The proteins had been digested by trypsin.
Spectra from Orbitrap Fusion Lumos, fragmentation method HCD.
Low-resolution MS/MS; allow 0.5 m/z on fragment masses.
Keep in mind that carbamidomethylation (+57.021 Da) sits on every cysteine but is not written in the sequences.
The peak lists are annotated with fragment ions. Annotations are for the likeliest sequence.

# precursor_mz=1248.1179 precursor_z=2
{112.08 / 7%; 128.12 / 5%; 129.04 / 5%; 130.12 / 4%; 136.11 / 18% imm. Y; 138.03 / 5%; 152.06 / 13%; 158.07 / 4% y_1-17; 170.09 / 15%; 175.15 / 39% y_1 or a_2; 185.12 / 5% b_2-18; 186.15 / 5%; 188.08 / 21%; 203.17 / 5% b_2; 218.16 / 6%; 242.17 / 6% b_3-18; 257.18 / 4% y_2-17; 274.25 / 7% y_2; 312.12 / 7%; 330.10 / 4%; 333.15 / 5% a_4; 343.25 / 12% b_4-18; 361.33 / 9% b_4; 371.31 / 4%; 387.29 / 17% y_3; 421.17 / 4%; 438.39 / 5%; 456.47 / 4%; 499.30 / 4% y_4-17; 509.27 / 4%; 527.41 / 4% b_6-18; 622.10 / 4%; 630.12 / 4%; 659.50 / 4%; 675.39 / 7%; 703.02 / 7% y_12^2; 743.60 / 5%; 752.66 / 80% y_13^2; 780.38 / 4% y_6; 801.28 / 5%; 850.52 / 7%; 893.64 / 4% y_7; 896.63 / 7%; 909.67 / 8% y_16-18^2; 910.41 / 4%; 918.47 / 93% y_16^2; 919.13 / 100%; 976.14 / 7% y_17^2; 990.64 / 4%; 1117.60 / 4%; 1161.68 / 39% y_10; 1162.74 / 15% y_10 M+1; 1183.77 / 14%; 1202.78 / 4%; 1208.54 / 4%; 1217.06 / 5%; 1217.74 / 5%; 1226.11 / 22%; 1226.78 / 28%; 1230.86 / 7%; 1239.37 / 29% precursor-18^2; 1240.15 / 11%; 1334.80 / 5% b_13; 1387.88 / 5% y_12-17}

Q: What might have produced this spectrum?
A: TTGTLADGCDVSRPGNLTYEIVR [0.99]

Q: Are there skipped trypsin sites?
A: Zero missed sites.

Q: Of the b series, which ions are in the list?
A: b2, b4 and b13.

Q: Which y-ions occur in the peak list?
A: y2, y3, y6, y7, y10, y12, y13, y16 and y17.

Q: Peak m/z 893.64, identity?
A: The ion y_7 gives the peak at m/z 893.64; it corresponds to the last 7 residues (LTYEIVR), charge 1+.